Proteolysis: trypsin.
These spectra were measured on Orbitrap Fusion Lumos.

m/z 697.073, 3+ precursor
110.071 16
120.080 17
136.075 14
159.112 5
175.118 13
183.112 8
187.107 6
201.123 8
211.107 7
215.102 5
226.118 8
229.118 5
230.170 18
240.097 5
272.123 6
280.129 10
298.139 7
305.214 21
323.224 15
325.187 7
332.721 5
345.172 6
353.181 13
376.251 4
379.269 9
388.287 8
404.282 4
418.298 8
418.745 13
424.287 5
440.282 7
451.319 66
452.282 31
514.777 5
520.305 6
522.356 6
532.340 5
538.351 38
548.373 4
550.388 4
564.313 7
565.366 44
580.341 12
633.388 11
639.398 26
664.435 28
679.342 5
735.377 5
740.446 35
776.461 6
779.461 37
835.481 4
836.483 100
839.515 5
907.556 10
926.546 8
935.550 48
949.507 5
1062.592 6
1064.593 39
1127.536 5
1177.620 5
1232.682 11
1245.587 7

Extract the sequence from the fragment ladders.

The precursor m/z of 697.073 at charge 3+ translates to a neutral mass of 2088.197 Da.

y-ion series, C-terminus onward, starting at 19.018 (water plus a proton):
y1 451.319: +432.301 = K(+304.21)
y2 538.351: +87.032 = S
y3 639.398: +101.047 = T
y4 740.446: +101.048 = T
y5 839.515: +99.069 = V
y6 926.546: +87.031 = S
Interval from the last y ion to the full peptide (MH+): 1162.66 = an unresolved gap

b-ion ladder, read starting at the N-terminus, from a single proton (1.007):
b1 452.282: +451.275 = F with the terminal +304.21
b2 565.366: +113.084 = L/I
b3 664.435: +99.069 = V
b4 779.461: +115.026 = D
b5 836.483: +57.022 = G
b6 935.550: +99.067 = V
b7 1064.593: +129.043 = E

Between the cleavages of b 1064.593 and y 926.546, by the precursor mass: 99.07 = V

The assignment is (tmtpro)-FIVDGVEVSVTTSK(tmtpro), and calculation gives its mass as 2088.196 Da. The steps do not tell L from I, so the letters chosen there are not shown by the ladders.

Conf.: 99%
Peaks accounted for: 120.080 = Imm-F, 159.112 = int(VS-28), 183.112 = int(VT-18), 187.107 = int(VS), 201.123 = int(VT), 211.107 = int(VE-18), 215.102 = int(VD), 229.118 = int(VE), 272.123 = int(VDG), 305.214 = cleaved tag, 424.287 = a1, 451.319 = y1, 452.282 = b1, 538.351 = y2, 565.366 = b2, 639.398 = y3, 664.435 = b3, 740.446 = y4, 779.461 = b4, 836.483 = b5, 839.515 = y5, 907.556 = a6, 926.546 = y6, 935.550 = b6, 1064.593 = b7, 1232.682 = b9-18
Looks chimeric with: (tmtpro)-FQPVHDLTIGVEFGAR, charge 3, m/z 697.38; its peaks: 175.118 = y1, 580.341 = b2, 735.377 = y7, 776.461 = b4, 949.507 = y9, 1062.592 = y10, 1177.620 = y11